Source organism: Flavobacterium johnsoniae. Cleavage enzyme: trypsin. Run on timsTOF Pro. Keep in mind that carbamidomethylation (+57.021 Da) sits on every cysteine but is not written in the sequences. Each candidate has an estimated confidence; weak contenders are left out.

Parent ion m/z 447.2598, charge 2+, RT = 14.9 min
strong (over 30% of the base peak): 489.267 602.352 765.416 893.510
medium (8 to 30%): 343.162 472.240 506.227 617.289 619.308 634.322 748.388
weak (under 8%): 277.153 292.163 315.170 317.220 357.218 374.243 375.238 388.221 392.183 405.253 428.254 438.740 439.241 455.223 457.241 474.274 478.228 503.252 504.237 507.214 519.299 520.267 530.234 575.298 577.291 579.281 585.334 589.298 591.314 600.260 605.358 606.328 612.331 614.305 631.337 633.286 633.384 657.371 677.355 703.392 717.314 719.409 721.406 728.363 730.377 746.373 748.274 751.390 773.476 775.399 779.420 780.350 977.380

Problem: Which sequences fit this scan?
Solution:
  KYIDNIK | 0.99

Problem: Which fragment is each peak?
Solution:
- 277.15: int YI
- 292.16: b2
- 343.16: int IDN
- 357.22: y3-NH3
- 374.24: y3
- 388.22: b3-NH3
- 392.18: int YID
- 405.25: b3
- 438.74: prec-NH3²⁺
- 472.24: y4-NH3
- 489.27: y4
- 503.25: b4-NH3
- 506.23: int YIDN
- 520.27: b4
- 585.33: y5-NH3
- 602.35: y5
- 606.33: a5
- 617.29: b5-NH3
- 634.32: b5
- 730.38: b6-NH3
- 748.39: y6-NH3
- 765.42: y6
- 893.51: prec